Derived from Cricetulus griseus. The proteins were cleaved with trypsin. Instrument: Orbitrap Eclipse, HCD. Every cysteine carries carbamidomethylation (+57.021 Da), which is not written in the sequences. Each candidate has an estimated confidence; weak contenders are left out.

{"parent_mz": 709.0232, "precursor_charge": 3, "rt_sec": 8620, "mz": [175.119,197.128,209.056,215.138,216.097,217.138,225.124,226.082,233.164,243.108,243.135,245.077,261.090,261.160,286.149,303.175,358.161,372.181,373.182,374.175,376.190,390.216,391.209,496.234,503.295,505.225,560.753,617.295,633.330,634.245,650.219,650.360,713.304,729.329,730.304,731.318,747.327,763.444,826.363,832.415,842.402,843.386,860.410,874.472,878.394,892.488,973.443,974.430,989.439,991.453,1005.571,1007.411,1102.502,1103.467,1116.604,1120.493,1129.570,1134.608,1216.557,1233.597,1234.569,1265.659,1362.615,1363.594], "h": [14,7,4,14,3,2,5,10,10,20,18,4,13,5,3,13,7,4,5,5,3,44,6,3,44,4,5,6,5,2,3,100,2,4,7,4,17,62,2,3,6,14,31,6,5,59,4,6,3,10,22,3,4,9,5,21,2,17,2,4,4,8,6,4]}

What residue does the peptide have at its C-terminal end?
Arginine [R].

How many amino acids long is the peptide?
The peptide has 17 residues.

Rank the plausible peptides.
NQFIDELMELEIFLSQR, probability 98%

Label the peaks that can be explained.
| m/z | ion |
|---|---|
| 175.12 | y1 |
| 303.18 | y2 |
| 503.30 | y4 |
| 650.36 | y5 |
| 763.44 | y6 |
| 892.49 | y7 |
| 1005.57 | y8 |
| 1134.61 | y9 |
| 1265.66 | y10 |
| 633.33 | y10++ |
| 243.11 | b2 |
| 747.33 | b6 |
| 860.41 | b7 |
| 991.45 | b8 |
| 1120.49 | b9 |
| 1233.60 | b10 |
| 1362.62 | b11 |
| 286.15 | y2-NH3 |
| 373.18 | y3-NH3 |
| 874.47 | y7-H2O |
| 1116.60 | y9-H2O |
| 226.08 | b2-NH3 |
| 729.33 | b6-H2O |
| 730.30 | b6-NH3 |
| 842.40 | b7-H2O |
| 843.39 | b7-NH3 |
| 973.44 | b8-H2O |
| 974.43 | b8-NH3 |
| 1102.50 | b9-H2O |
| 1103.47 | b9-NH3 |
| 1216.56 | b10-NH3 |
| 832.42 | a7 |
| 215.14 | int EL-CO |
| 216.10 | int SQ |
| 225.12 | int EL-H2O |
| 233.16 | int FI-CO |
| 243.14 | int EL |
| 245.08 | int DE |
| 261.09 | int ME |
| 261.16 | int FI |
| 358.16 | int IDE |
| 374.18 | int ELM |
| 505.23 | int FIDE |

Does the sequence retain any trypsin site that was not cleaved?
No.

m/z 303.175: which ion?
The peak at m/z 303.175 is the ion y2, which here means the last 2 residues (QR), charge 1+.

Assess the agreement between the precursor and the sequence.
Theoretical m/z = 709.0260, thus error = -3.9 ppm.

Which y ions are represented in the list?
y1, y2, y4, y5, y6, y7, y8, y9 and y10.